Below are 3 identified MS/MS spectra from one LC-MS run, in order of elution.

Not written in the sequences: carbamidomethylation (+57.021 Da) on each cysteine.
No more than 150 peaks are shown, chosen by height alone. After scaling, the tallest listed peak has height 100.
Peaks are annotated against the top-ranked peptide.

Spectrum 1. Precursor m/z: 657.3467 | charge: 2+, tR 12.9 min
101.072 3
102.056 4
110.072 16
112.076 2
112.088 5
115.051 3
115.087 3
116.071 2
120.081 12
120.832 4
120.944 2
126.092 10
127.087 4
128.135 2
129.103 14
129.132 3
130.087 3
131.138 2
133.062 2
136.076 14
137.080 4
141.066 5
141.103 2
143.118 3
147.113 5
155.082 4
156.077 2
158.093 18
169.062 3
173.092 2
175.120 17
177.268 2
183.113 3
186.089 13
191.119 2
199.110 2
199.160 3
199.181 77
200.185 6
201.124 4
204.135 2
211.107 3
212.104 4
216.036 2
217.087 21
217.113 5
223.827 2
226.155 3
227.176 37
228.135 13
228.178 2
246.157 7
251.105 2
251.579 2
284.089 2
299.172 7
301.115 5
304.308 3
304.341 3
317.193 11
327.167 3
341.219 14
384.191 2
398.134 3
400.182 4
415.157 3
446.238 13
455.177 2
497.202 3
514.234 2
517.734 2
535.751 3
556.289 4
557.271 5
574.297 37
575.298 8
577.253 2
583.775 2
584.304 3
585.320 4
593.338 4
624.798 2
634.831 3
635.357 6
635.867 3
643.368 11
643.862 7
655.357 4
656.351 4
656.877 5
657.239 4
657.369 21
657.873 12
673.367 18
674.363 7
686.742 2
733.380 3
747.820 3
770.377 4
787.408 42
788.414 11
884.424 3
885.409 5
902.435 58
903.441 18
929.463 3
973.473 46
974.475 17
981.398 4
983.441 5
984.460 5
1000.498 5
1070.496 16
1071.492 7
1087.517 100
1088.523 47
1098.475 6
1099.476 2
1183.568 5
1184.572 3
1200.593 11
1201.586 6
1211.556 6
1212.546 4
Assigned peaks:
y1: 175.12
y2: 246.16
y3: 317.19
y4: 446.24
y5: 574.30
y6: 673.37
y7: 787.41
y8: 902.44
y9: 973.47
y10: 1087.52
y11: 1200.59
b2: 227.18
b3: 341.22
y1-NH3: 158.09
y5-H2O: 556.29
y5-NH3: 557.27
y6-H2O: 655.36
y7-NH3: 770.38
y8-H2O: 884.42
y8-NH3: 885.41
y10-NH3: 1070.50
y10-NH3²⁺: 535.75
y11-NH3: 1183.57
a2: 199.18
int(NA): 186.09
int(LN): 228.14
int(LNA): 299.17
int(NAD): 301.12
int(ADNV): 400.18
int(NADN): 415.16
imm Q: 101.07
imm E: 102.06
imm R-NH3: 112.09
a2 isotope: 200.19
b2 isotope: 228.18
y5 isotope: 575.30
y6 isotope: 674.36
y7 isotope: 788.41
y8 isotope: 903.44
y9 isotope: 974.48
y10-NH3 isotope: 1071.49
y10 isotope: 1088.52
y11-NH3 isotope: 1184.57
y11 isotope: 1201.59
Proposed peptides:
1. ILNADNVQEAAR: 0.99

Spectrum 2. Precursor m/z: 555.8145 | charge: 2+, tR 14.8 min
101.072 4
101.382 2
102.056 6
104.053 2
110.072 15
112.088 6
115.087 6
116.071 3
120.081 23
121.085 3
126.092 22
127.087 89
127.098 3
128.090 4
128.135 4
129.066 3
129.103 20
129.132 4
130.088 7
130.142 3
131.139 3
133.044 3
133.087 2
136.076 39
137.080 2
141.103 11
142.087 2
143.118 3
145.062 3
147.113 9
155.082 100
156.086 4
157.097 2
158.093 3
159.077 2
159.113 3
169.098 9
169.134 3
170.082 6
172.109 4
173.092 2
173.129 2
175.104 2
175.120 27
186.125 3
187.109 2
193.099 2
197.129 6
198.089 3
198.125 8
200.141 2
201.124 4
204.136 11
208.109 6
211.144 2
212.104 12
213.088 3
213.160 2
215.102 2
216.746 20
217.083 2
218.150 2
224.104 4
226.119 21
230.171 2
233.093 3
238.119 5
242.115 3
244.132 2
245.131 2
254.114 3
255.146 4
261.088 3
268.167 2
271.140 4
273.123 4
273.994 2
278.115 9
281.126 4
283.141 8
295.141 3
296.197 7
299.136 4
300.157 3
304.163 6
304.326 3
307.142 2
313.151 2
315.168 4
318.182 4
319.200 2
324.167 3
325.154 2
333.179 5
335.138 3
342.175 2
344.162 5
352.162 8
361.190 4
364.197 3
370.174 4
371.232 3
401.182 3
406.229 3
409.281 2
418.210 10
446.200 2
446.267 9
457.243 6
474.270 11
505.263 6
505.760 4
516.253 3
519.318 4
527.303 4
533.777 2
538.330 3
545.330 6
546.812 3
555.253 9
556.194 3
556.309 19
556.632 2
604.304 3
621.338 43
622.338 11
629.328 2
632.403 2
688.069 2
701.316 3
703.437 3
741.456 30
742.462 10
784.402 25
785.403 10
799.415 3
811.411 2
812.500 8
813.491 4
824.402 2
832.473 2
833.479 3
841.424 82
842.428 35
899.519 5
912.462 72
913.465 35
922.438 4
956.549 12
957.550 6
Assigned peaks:
y1: 147.11
y2: 204.14
y3: 333.18
y4: 446.27
y5: 545.33
y7: 741.46
y7²⁺: 371.23
y8: 812.50
y9: 899.52
y10: 956.55
y11²⁺: 527.30
b2: 155.08
b3: 212.10
b4: 299.14
b5: 370.17
y1-H2O: 129.10
y1-NH3: 130.09
y2-H2O: 186.13
y2-NH3: 187.11
y3-H2O: 315.17
b4-H2O: 281.13
b5-H2O: 352.16
a2: 127.09
a4: 271.14
a5: 342.18
precursor-H2O²⁺: 546.81
int(PGS-H2O): 224.10
int(PGS): 242.12
int(APV): 268.17
int(PVV): 296.20
int(LEG): 300.16
int(PGSA): 313.15
int(PVVL): 409.28
int(PVVLE): 538.33
imm E: 102.06
a2 isotope: 128.09
b2 isotope: 156.09
y7 isotope: 742.46
y8 isotope: 813.49
y10 isotope: 957.55
Proposed peptides:
1. GPGSAPVVLEGK: 0.99

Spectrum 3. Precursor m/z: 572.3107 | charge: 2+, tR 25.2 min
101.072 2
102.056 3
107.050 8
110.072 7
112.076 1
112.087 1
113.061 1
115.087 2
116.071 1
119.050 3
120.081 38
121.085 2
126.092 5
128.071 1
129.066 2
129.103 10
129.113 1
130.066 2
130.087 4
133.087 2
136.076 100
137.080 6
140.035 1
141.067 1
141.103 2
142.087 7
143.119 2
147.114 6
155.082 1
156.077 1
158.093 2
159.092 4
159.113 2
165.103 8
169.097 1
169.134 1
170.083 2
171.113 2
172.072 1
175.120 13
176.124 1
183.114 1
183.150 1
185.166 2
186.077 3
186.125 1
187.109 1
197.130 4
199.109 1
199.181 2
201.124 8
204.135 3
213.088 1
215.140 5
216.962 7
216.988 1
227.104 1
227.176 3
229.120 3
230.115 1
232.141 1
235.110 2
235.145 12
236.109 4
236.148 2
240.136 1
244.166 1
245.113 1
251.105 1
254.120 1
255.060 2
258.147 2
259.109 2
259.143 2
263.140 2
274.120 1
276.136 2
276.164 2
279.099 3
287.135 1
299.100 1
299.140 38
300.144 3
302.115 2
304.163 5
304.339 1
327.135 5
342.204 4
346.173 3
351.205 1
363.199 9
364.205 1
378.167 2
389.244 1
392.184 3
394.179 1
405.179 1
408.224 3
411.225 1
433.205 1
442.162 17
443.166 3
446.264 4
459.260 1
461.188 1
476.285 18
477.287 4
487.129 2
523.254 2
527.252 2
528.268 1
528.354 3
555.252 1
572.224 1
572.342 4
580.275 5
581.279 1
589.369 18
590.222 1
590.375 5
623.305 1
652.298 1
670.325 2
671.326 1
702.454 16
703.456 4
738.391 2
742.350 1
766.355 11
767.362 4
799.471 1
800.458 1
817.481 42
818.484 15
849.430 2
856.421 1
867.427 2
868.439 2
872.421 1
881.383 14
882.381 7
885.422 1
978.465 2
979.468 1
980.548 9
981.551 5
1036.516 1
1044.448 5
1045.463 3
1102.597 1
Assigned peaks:
y1: 175.12
y3: 363.20
y4: 476.29
y5: 589.37
y6: 702.45
y7: 817.48
y8: 980.55
b2: 327.14
b3: 442.16
b4: 555.25
y1-NH3: 158.09
y2-NH3: 259.14
y3-NH3: 346.17
y4-NH3: 459.26
y7-H2O: 799.47
y7-NH3: 800.46
a2: 299.14
a4: 527.25
int(IS-H2O): 183.11
int(LI-CO): 199.18
int(IS): 201.12
int(LI): 227.18
int(DL): 229.12
int(YD-CO): 251.11
int(YD): 279.10
int(DLI): 342.20
int(YDL): 392.18
imm R-NH3: 112.09
imm R: 129.11
imm Y: 136.08
imm Y isotope: 137.08
y1 isotope: 176.12
a2 isotope: 300.14
y3 isotope: 364.21
b3 isotope: 443.17
y4 isotope: 477.29
y5 isotope: 590.38
y6 isotope: 703.46
y7 isotope: 818.48
y8 isotope: 981.55
Proposed peptides:
1. YYDLIISTR: 0.99

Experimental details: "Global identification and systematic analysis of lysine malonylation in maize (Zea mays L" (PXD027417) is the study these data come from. Species of origin: Zea mays. Sample details: strain: Qingnong-11; material: young leaves; time: four-leaf stage; setting: greenhouse, 25 °C; extract: anti-malonyllysine antibody enrichment of tryptic peptides. Enzyme: trypsin. These are HCD spectra acquired on Q Exactive Plus.